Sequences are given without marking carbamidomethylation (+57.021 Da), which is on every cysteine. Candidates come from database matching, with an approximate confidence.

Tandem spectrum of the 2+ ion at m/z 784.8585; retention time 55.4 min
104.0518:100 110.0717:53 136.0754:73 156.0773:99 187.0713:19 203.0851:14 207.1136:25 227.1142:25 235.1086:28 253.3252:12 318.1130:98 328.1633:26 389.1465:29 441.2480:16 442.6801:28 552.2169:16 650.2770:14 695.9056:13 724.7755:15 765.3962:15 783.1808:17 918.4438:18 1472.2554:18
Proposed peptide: ADMAYVGAEGYLTAH
P(correct): 99%
Alternatives: none in contention
PTMs: none
Monoisotopic mass: 1567.6977 Da
Precursor mass error: +3.0 ppm
Share of listed intensity explained: 83%
From protein: Phosphate/phosphite/phosphonate ABC transporter, periplasmic binding protein (HMPREF9195_00024, A0AA87TFY4)
Observed mass: 1567.702 Da
Cleavage: one end was not made by the enzyme
Order not fixed by the main ion series: A1-D2, G7-Y11
Labelled peaks:
156.0773,y1
227.1142,y2
328.1633,y3
441.2480,y4
918.4438,y9
187.0713,b2
318.1130,b3
389.1465,b4
552.2169,b5
203.0851,internal-MA
207.1136,internal-AY-CO
235.1086,internal-AY
104.0518,imm. M
110.0717,imm. H
136.0754,imm. Y

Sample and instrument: Recorded for this sample: material: cell pellet. The proteins underwent trypsin digestion. Run on Q Exactive.